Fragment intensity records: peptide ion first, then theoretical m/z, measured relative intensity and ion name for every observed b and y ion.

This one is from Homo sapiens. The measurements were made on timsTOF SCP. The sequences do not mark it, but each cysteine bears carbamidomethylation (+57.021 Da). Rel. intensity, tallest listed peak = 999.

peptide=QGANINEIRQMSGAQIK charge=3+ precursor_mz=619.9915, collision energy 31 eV
• 367.697 <806> y7^2
• 509.777 <668> y9^2
• 516.314 <415> y5
• 566.319 <819> y10^2
• 598.294 <668> b6
• 603.346 <523> y6
• 630.840 <277> y11^2
• 671.830 <813> b12^2
• 687.862 <891> y12^2
• 727.337 <385> b7
• 734.387 <632> y7
• 735.860 <518> b14^2
• 744.404 <999> y13^2
• 801.425 <662> y14^2
• 836.944 <692> y15^2
• 856.431 <500> b16^2
• 862.445 <644> y8
• 865.454 <806> y16^2

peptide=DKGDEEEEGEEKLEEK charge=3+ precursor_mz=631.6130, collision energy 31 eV
• 244.129 <126> b2
• 276.155 <184> y2
• 301.151 <177> b3
• 323.692 <129> y5^2
• 388.213 <221> y6^2
• 402.156 <241> b7^2
• 405.198 <213> y3
• 416.178 <268> b4
• 452.735 <231> y7^2
• 466.678 <206> b8^2
• 481.245 <135> y8^2
• 495.188 <202> b9^2
• 518.282 <235> y4
• 545.220 <177> b5
• 545.767 <187> y9^2
• 559.710 <133> b10^2
• 610.288 <275> y10^2
• 646.377 <202> y5
• 674.263 <325> b6
• 674.809 <144> y11^2
• 688.278 <104> b12^2
• 739.331 <110> y12^2
• 744.820 <123> b13^2
• 775.420 <256> y6
• 796.844 <76> y13^2
• 803.305 <210> b7
• 809.342 <144> b14^2
• 825.355 <999> y14^2
• 873.863 <49> b15^2
• 889.402 <154> y15^2
• 904.462 <171> y7
• 932.348 <292> b8
• 961.484 <237> y8
• 989.369 <175> b9
• 1090.526 <104> y9
• 1118.412 <119> b10
• 1219.569 <87> y10
• 1247.455 <119> b11
• 1348.611 <111> y11
• 1375.550 <64> b12
• 1477.654 <65> y12

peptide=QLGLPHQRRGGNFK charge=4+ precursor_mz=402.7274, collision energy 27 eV
• 294.181 <442> y2
• 387.716 <214> b7^2
• 522.267 <392> y5
• 550.297 <757> y9^2
• 598.823 <999> y10^2
• 646.367 <435> b6
• 683.876 <757> y12^2
• 740.418 <485> y13^2

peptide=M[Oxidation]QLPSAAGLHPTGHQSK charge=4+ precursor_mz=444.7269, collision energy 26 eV
• 377.696 <941> y7^2
• 389.185 <875> b3
• 446.225 <801> y8^2
• 486.238 <768> b4
• 502.767 <545> y9^2
• 531.278 <842> y10^2
• 556.284 <677> y5
• 566.797 <875> y11^2
• 573.270 <429> b5
• 602.315 <735> y12^2
• 645.831 <999> y13^2
• 657.331 <305> y6
• 754.384 <908> y7

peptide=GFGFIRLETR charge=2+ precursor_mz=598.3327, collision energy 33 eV
• 262.119 <643> b3
• 276.167 <500> y2
• 405.209 <441> y3
• 409.187 <779> b4
• 518.293 <329> y4
• 678.372 <999> b6
• 787.478 <234> y6
• 920.499 <220> b8
• 991.568 <342> y8
• 1021.547 <185> b9

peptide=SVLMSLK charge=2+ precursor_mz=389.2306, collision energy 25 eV
• 347.229 <429> y3
• 431.232 <608> b4
• 478.269 <999> y4
• 591.353 <858> y5
• 690.422 <532> y6

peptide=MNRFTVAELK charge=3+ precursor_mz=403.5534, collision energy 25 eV
• 389.239 <547> y3
• 402.192 <641> b3
• 460.277 <574> y4
• 475.232 <580> b8^2
• 482.285 <567> y8^2
• 539.306 <790> y9^2
• 549.260 <999> b4
• 559.345 <398> y5
• 650.308 <635> b5
• 660.393 <520> y6
• 807.461 <297> y7
• 820.413 <601> b7

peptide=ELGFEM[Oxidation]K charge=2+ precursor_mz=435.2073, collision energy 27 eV
• 294.148 <221> y2
• 423.191 <999> y3
• 447.224 <343> b4
• 570.259 <236> y4
• 627.281 <380> y5
• 740.365 <372> y6

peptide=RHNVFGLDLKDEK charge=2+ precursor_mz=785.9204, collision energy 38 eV
• 276.155 <394> y2
• 391.182 <781> y3
• 507.279 <999> b4
• 519.277 <605> y4
• 632.361 <676> y5
• 939.480 <317> b8
• 1414.733 <63> y12